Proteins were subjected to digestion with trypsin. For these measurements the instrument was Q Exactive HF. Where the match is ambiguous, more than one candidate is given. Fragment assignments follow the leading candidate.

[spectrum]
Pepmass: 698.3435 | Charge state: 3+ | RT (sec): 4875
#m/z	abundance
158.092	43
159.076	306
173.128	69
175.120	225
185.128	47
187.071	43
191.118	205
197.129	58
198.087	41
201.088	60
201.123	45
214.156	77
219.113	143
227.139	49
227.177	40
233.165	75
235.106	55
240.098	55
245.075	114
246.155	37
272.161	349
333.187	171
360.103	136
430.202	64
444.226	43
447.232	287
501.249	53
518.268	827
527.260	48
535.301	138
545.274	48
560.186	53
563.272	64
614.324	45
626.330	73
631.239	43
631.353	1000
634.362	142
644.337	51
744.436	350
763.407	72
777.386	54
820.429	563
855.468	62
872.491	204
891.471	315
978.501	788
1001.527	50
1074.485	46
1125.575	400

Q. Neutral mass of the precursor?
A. The neutral mass is 2092.009 Da, from (m/z − 1.00728) × 3.

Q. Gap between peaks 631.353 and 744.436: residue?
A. Observed difference: 113.083. Matching residue: leucine or isoleucine (L/I). Residue mass: 113.084.

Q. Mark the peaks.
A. 631.353 y6 | 518.268 y5 | 744.436 y7 | 447.232 y4 | 175.120 y1 | 191.118 a2 | 872.491 y8 | 333.187 y3 | 219.113 b2 | 360.103 internal DED | 245.075 internal DE | 173.128 internal VT-CO | 430.202 y4-NH3 | 563.272 b6 | 855.468 y8-NH3 | 201.088 internal AE | 777.386 b8 | 501.249 y5-NH3 | 644.337 b7-H2O | 1001.527 y9 | 545.274 b6-H2O | 185.128 internal IA | 1074.485 b11-H2O | 201.123 internal VT | 614.324 y6-NH3 | 444.226 b5-H2O | 187.071 internal DA | 158.092 y1-NH3 | 227.177 internal II

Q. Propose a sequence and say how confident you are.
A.
  FAGSVTVDEDAEQIIANGTR [99%]
Looks chimeric with: SALFSAGEVAAFAR (2+), giving 159.076 b2 | 246.155 y2 | 272.161 b3 | 535.301 y5 | 763.407 y7 | 820.429 y8 | 891.471 y9 | 978.501 y10 | 1125.575 y11